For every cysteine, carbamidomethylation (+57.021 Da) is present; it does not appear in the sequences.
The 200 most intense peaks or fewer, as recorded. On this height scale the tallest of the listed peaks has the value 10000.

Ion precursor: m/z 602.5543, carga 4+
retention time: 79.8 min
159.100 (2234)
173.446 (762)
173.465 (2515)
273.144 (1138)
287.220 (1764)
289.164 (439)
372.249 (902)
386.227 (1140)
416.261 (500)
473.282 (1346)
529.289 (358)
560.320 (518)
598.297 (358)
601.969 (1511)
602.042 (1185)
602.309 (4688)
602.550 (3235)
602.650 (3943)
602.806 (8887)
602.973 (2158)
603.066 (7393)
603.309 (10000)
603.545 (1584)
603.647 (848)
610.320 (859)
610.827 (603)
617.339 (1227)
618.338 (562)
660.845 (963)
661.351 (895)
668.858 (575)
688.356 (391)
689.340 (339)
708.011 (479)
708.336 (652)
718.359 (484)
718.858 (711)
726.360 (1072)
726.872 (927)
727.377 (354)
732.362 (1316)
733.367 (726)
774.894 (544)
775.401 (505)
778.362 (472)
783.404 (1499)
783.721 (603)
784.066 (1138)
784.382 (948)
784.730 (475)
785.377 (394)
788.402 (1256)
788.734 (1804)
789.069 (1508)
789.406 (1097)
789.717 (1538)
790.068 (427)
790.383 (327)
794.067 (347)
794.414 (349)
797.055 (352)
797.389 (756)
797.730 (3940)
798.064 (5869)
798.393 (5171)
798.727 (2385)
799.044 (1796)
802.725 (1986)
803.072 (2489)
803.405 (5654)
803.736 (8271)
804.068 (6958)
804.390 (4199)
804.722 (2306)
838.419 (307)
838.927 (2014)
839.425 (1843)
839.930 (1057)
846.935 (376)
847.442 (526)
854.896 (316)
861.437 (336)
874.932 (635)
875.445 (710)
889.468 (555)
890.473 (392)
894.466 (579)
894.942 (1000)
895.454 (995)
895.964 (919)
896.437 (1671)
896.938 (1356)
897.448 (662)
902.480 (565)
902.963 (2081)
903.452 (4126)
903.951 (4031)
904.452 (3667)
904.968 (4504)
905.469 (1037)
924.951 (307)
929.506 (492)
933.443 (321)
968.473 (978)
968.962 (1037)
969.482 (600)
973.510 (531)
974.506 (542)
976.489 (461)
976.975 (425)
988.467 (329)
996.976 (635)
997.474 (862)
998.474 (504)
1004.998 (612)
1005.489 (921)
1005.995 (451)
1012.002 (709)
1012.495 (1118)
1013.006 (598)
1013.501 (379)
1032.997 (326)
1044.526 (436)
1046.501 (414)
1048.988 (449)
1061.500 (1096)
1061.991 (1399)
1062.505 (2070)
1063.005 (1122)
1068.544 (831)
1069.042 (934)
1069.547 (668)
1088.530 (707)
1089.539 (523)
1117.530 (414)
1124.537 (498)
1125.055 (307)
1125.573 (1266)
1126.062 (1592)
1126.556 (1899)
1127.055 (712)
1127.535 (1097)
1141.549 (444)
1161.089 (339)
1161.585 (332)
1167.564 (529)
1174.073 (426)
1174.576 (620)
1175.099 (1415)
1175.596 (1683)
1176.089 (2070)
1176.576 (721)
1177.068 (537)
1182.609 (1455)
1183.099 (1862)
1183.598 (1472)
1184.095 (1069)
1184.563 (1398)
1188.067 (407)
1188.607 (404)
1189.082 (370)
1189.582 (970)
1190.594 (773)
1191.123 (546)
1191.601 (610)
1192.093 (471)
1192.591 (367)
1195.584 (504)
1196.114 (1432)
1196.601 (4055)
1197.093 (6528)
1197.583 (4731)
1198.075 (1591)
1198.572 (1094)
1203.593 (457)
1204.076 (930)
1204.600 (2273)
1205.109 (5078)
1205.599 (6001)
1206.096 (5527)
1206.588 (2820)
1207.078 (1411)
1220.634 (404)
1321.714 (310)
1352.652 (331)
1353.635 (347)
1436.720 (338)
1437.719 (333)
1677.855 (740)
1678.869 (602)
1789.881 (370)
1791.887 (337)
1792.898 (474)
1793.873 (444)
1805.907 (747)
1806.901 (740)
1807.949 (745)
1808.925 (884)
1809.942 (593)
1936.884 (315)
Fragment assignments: 803.736 (prec 3+ 2nd isotope) | 804.068 (prec 3+ 3rd isotope) | 803.405 (prec 3+ isotope) | 803.072 (prec 3+) | 159.100 (z1) | 838.927 (z15 2+) | 839.425 (z15 2+ isotope) | 287.220 (c2) | 896.437 (z16 2+) | 896.938 (z16 2+ isotope) | 473.282 (c4) | 732.362 (c7) | 1125.573 (c21 2+) | 617.339 (c6) | 386.227 (z3) | 273.144 (z2) | 1012.495 (c19 2+ isotope) | 1061.500 (z20 2+) | 839.930 (z15 2+ 2nd isotope) | 968.473 (z18 2+) | 660.845 (z12 2+) | 1069.042 (c20 2+ isotope) | 661.351 (z12 2+ isotope) | 997.474 (z19 2+ isotope) | 610.320 (z11 2+) | 1068.544 (c20 2+) | 1677.855 (z15+H) | 733.367 (c7 isotope) | 718.858 (z13 2+ isotope) | 1012.002 (c19 2+) | 1088.530 (c10) | 1069.547 (c20 2+ 2nd isotope) | 897.448 (z16 2+ 2nd isotope) | 996.976 (z19 2+) | 610.827 (z11 2+ isotope) | 1678.869 (z15+H isotope) | 1013.006 (c19 2+ 2nd isotope) | 618.338 (c6 isotope) | 774.894 (z14 2+) | 974.506 (c9 isotope) | 973.510 (c9) | 1089.539 (c10 isotope) | 560.320 (c5) | 775.401 (z14 2+ isotope) | 416.261 (c3) | 718.359 (z13 2+) | 708.011 (z20 3+) | 1792.898 (z16 isotope) | 289.164 (y2) | 1220.634 (z11+H) | 1013.501 (c19 2+ 3rd isotope) | 1436.720 (z13+H) | 1791.887 (z16) | 1437.719 (z13+H isotope) | 1352.652 (c12) | 924.951 (z17 2+)
Interpretation: RIEGSGDQIDTYELSGGARINR (prob. 0.99)
Elemental formula: C99H163N33O37; Precursor mass error: -0.3 ppm; Matched intensity: 24%; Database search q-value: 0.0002; Protein: Dynamin-1 (Dnm1, P39053); Organism: Mus musculus; Neutral mass: 2406.188 Da

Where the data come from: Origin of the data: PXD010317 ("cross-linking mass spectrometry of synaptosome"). Species of origin: Mus musculus. Recorded for this sample: run type: fraction series; strain: C57BL/6; material: hippocampus; extract: synaptosome fraction; treatment: DSSO cross-linking; fraction: SCX fraction 19. Peptides were produced with trypsin as the protease. Precursors were fragmented using ETD; instrument: LTQ Orbitrap Elite.